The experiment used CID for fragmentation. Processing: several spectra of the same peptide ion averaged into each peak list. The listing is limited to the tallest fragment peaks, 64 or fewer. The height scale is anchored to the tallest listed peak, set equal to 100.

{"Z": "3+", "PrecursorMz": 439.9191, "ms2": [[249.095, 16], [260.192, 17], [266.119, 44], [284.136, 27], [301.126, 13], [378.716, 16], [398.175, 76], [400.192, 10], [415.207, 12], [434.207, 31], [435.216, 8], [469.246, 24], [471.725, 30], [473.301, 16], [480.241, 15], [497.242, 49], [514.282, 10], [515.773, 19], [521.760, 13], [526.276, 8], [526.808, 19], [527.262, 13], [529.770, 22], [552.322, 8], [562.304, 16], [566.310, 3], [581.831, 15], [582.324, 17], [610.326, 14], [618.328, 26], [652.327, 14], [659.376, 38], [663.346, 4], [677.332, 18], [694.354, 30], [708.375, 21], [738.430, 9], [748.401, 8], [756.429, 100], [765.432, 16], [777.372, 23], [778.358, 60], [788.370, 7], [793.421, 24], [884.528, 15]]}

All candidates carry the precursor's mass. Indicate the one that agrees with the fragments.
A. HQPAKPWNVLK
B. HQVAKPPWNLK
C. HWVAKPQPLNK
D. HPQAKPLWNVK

A, peptide HQPAKPWNVLK. Counting the matched b and y ions gives 11 for A, 4 for B, 0 for C and 6 for D.

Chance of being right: 99%
Peak labels: 249.10 (b2-NH3), 260.19 (y2), 266.12 (b2), 284.14 (int. PW), 301.13 (int. WN), 378.72 (y6^2+), 398.18 (int. PWN), 400.19 (int. WNV), 434.21 (b4), 435.22 (b4 M+1), 471.73 (b8-NH3^2+), 473.30 (y4), 480.24 (b8^2+), 497.24 (int. PWNV), 526.28 (int. KPWN), 526.81 (y9^2+), 529.77 (b9^2+), 562.30 (b5), 582.32 (y10-NH3^2+), 610.33 (int. PWNVL), 694.35 (int. PAKPWN), 756.43 (y6), 884.53 (y7)